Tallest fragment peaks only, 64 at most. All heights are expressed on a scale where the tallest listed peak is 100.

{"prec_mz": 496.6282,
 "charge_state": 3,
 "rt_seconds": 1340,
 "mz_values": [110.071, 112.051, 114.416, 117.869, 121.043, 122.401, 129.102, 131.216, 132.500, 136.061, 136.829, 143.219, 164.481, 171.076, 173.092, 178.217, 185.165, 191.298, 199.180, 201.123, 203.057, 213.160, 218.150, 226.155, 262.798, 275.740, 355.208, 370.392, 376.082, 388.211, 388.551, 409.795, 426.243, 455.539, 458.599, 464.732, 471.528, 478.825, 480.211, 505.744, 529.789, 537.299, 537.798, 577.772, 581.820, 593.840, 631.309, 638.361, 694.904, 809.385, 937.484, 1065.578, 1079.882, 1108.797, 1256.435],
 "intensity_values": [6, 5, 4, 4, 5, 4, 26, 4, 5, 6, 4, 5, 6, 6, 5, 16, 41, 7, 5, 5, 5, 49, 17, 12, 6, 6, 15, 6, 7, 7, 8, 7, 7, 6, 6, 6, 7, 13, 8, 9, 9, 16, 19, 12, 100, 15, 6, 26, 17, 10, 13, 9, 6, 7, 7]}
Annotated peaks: 218.150 (y2); 355.208 (y3); 809.385 (y7); 937.484 (y8); 1065.578 (y9); 581.820 (y10²⁺); 638.361 (y11²⁺); 694.904 (y12²⁺); 213.160 (b2); 201.123 (y2-NH3); 185.165 (a2); 226.155 (int. PK); 110.071 (imm. H)
Match: VLLPKKTESHHKA
How sure: 99%
Other candidates: n/a
PTMs: none
Calculated monoisotopic mass: 1486.8620 Da
Share of listed intensity explained: 49%
Cleavages seen: 8 of 12
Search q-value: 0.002

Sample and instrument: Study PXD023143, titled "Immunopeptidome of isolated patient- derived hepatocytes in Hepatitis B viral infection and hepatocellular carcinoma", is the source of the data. Species sampled: Homo sapiens. No protease was used to prepare these peptides. Spectra from Orbitrap Fusion Lumos, fragmentation method HCD.